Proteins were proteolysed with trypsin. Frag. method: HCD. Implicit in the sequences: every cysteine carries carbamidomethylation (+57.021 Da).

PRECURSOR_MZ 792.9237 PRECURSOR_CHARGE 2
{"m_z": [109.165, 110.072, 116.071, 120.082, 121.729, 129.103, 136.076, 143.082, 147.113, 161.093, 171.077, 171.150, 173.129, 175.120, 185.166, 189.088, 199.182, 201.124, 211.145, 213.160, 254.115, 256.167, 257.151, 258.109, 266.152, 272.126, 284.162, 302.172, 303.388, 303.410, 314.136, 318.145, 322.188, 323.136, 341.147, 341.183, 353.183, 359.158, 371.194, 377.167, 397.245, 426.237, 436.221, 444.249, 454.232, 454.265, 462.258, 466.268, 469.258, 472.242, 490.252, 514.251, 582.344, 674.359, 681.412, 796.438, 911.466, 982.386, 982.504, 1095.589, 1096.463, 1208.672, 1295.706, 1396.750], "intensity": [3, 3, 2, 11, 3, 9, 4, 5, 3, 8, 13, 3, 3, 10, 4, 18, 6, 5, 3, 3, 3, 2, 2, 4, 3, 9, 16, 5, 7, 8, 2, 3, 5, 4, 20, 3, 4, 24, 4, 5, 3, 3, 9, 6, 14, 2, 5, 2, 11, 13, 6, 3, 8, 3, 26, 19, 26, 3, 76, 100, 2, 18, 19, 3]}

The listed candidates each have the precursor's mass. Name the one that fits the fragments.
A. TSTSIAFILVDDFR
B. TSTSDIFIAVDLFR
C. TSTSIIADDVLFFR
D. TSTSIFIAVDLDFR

C, which is TSTSIIADDVLFFR. Ion types: b and y; matched: 9 for A, 7 for B, 15 for C and 9 for D.

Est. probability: 99%
Interpreted peaks:
m/z 1095.589: y9
m/z 982.504: y8
m/z 911.466: y7
m/z 681.412: y5
m/z 359.158: b4-18
m/z 1295.706: y11
m/z 796.438: y6
m/z 1208.672: y10
m/z 189.088: b2
m/z 284.162: internal TSI-18
m/z 171.077: b2-18
m/z 472.242: b5-18
m/z 120.082: imm(F)
m/z 469.258: y3
m/z 175.120: y1
m/z 272.126: b3-18
m/z 582.344: y4
m/z 161.093: a2
m/z 490.252: b5
m/z 322.188: y2
m/z 377.167: b4
m/z 462.258: a5
m/z 201.124: internal SI
m/z 302.172: internal TSI
m/z 185.166: internal VL-28
m/z 173.129: internal SI-28
m/z 213.160: internal VL
m/z 1396.750: y12